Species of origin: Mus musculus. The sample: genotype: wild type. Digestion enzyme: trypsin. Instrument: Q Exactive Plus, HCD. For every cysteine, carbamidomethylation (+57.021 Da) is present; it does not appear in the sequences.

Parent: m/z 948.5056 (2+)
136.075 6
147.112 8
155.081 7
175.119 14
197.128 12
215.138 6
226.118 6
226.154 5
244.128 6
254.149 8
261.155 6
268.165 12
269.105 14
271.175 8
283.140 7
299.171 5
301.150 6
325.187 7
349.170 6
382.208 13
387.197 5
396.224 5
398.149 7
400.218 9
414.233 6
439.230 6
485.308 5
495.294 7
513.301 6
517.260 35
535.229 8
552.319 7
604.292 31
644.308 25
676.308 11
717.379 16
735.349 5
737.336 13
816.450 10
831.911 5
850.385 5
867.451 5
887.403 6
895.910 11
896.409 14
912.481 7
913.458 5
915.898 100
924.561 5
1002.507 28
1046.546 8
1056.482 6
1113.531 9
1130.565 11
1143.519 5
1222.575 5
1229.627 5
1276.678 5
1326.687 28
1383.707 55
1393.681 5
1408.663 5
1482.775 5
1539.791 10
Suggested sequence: LTAAGVGPVQGEVLSPASDK (very high)
Error: -1.8 ppm
Bonds covered: 14 of 19
Precursor neutral mass: 1894.997 Da
Order not shown by the fragments: L1-T2, G11-E12, P16-A17, S18-D19
Fragment matches:
- 1383.71: y14
- 517.26: y5
- 604.29: y6
- 1002.51: y10
- 1326.69: y13
- 717.38: y7
- 382.21: internal GPVQ
- 197.13: b2-H2O
- 268.17: b3-H2O
- 1130.57: y11
- 816.45: y8
- 1539.79: y16
- 1113.53: y11-NH3
- 147.11: y1
- 254.15: internal VGP
- 495.29: b6-H2O
- 155.08: internal GP
- 325.19: internal PVQ
- 244.13: y2-H2O
- 349.17: y3
- 414.23: b5
- 513.30: b6
- 215.14: b2
- 301.15: internal TAAG
- 299.17: internal AAGV
- 1229.63: y12
- 485.31: a6
- 396.22: b5-H2O
- 1482.78: y15